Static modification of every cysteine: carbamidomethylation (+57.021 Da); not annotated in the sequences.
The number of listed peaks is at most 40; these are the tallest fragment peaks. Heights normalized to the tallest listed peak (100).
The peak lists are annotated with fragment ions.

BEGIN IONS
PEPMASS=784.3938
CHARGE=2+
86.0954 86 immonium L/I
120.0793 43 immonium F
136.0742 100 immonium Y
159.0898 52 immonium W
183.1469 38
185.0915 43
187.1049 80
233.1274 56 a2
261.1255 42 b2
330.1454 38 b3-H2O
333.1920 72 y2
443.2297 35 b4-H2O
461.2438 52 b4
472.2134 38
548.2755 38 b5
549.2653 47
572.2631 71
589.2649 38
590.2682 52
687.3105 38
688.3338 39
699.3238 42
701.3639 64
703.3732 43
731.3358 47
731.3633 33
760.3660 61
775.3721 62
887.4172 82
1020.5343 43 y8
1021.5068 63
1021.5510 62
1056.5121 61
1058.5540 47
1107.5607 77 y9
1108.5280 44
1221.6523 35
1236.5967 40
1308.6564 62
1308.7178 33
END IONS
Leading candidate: YPSLSPSAFWVWK, 0.90
Modifications: none
Calculated monoisotopic mass: 1566.7871 Da
Precursor error: -9.0 ppm
Matched intensity: 35%
Backbone bonds with an ion: 4 of 12
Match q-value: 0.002
Protein match: Vertnin (VRTN, Q9H8Y1)
Neutral mass: 1566.773 Da
Order not shown by the fragments: Y1-P2, S3-L4, P6-V11, W12-K13

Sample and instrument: Sample from Homo sapiens. Recorded for this sample: material: induced pluripotent stem cells; strain: 32R1-P32. Digestion enzyme: trypsin. What were the spectra measured on? TripleTOF 5600.